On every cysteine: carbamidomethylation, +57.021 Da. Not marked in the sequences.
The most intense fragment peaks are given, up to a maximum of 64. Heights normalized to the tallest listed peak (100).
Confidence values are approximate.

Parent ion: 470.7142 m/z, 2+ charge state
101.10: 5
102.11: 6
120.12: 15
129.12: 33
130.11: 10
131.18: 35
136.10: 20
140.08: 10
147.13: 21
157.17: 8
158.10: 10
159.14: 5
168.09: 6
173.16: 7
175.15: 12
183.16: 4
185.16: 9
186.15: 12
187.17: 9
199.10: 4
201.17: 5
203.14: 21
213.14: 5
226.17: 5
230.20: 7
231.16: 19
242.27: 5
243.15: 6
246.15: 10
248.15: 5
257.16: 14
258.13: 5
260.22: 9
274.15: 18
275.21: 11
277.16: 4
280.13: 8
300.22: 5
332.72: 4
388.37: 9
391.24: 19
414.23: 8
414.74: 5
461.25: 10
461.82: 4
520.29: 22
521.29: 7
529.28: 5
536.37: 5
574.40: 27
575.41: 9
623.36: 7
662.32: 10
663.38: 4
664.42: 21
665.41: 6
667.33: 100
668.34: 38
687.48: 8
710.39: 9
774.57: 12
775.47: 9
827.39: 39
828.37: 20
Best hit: LCFESER [confident]
Modified residues: only the fixed ones
Formula: C39H61N11O14S
Calculated monoisotopic mass: 939.4120 Da
Intensity explained: 40%
Cleavages seen: 5 of 6
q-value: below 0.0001
From protein: Tetratricopeptide TPR_2 repeat protein (Nmar_0069, A9A560)
Position in protein: 175-181
Protein's organism: Nitrosopumilus maritimus
Measured neutral mass: 939.414 Da
Peak assignments: 667.33 = y_5, 827.39 = y_6, 668.34 = y_5 M+1, 520.29 = y_4, 828.37 = y_6 M+1, 391.24 = y_3, 274.15 = b_2, 120.12 = imm. F, 175.15 = y_1, 246.15 = a_2, 158.10 = y_1-NH3, 157.17 = y_1-H2O, 414.23 = y_6++, 521.29 = y_4 M+1, 461.82 = prec-H2O++

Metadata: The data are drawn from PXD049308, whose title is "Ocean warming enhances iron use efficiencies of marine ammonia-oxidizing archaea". The sample was sourced from Nitrosopumilus maritimus SCM1. The sample: strain: SCM1; material: whole cells; medium: trace metal clean medium with 1 mM ammonia. Peptides were produced with trypsin as the protease. What were the spectra measured on? Orbitrap Fusion. Expect fragment mass errors of up to 0.5 m/z.